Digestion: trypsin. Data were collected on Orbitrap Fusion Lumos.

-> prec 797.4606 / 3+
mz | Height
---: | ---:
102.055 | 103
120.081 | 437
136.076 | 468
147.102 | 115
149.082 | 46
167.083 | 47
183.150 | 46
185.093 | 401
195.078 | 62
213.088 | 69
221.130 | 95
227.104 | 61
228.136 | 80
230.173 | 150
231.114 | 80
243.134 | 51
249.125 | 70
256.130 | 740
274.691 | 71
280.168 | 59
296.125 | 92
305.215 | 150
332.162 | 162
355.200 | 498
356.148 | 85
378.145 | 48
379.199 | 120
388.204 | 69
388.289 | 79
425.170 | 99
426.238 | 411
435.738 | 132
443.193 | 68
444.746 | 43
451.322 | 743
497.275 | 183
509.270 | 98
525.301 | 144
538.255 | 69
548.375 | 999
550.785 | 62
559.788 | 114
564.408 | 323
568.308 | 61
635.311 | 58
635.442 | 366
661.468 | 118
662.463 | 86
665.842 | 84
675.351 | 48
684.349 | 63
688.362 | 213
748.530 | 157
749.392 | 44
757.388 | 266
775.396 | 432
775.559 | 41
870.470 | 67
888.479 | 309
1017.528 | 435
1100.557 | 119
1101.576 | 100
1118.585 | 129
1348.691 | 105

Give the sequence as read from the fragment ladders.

Charge 3+ and m/z 797.4606 put the neutral mass of the precursor at 2389.360 Da.

For the y series, read from the C-terminus and start from water plus a proton (19.018):
y1 451.322: +432.304 = K(+304.21)
y2 564.408: +113.086 = L/I
y3 635.442: +71.034 = A
y4 748.530: +113.088 = L/I
Subtracting the last y ion from MH+: 1641.84 = residues not identified by this step

b series from the N-terminal end, starting value H+ (1.007):
b2 525.301: +524.294 = possibly G + Y, after taking off the terminal +304.21
b3 688.362: +163.061 = Y
b4 775.396: +87.034 = S
b5 888.479: +113.083 = L/I
b6 1017.528: +129.049 = E
b7 1118.585: +101.057 = T

Across the two ladders, b 1118.585 to the complement of y 748.530: 524.26 = residues not identified by this step

Putting the steps together: <524.294>YSLET<524.26>LALK[TMTpro]. This is not a full sequence. Any L could be I.

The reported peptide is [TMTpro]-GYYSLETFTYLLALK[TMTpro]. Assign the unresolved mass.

[TMTpro]-GY accounts for the 524.294 gap (calc. 524.292).
FTYL accounts for the 524.26 gap (calc. 524.263).
The whole peptide comes to 2389.343 Da, against 2389.360 measured.

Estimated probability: 0.99
Assigned peaks: 451.322 y1; 564.408 y2; 635.442 y3; 748.530 y4; 525.301 b2; 688.362 b3; 775.396 b4; 888.479 b5; 1017.528 b6; 1118.585 b7; 757.388 b4-H2O; 870.470 b5-H2O; 1100.557 b7-H2O; 1348.691 b9-H2O; 221.130 TF-CO internal; 231.114 TF-H2O internal; 243.134 LE internal; 249.125 TF internal; 102.055 imm E; 120.081 imm F; 136.076 imm Y; 305.215 whole tag